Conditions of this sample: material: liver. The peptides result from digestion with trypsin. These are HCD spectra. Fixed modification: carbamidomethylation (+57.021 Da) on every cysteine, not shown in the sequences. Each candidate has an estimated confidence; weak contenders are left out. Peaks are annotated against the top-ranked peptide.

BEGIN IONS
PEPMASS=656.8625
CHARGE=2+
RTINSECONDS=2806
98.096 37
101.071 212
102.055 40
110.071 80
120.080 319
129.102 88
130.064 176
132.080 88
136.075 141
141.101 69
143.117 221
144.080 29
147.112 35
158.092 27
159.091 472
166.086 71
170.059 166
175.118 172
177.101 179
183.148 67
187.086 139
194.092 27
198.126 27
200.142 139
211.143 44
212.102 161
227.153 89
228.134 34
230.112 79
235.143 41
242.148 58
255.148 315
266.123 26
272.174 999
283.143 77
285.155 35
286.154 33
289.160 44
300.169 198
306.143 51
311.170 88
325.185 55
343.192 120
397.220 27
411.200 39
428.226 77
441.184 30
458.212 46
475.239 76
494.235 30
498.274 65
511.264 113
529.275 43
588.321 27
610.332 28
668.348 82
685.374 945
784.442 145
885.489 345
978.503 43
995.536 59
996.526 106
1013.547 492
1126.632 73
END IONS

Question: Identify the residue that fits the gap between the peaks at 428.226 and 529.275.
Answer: With a residue mass of 101.048, threonine (T) matches the gap of 101.049.

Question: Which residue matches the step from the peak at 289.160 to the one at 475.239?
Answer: The match is tryptophan (W): gap 186.079, residue mass 186.079.

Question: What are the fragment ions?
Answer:
175.118 y1
289.160 y2
475.239 y3
588.321 y4
685.374 y5
343.192 y5(2+)
784.442 y6
885.489 y7
1013.547 y8
1126.632 y9
300.169 b2
428.226 b3
529.275 b4
158.092 y1-NH3
458.212 y3-NH3
668.348 y5-NH3
995.536 y8-H2O
996.526 y8-NH3
498.274 y8-H2O(2+)
411.200 b3-NH3
511.264 b4-H2O
610.332 b5-H2O
272.174 a2
183.148 int(PI-CO)
211.143 int(PI)
212.102 int(QT-H2O)
230.112 int(QT)
242.148 int(IQ)
397.220 int(PIW)
101.071 immonium Q
159.091 immonium W

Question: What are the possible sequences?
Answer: WIQTVPIWNR
Probability: 0.99

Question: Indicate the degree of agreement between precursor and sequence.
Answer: The error is +1.3 ppm, given a calculated m/z of 656.8617.

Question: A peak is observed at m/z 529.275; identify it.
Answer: m/z 529.275 is identified as b4, representing the first 4 residues (WIQT), charge 1+.

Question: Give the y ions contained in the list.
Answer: y1, y2, y3, y4, y5, y6, y7, y8 and y9.

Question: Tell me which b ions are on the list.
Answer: b2, b3 and b4.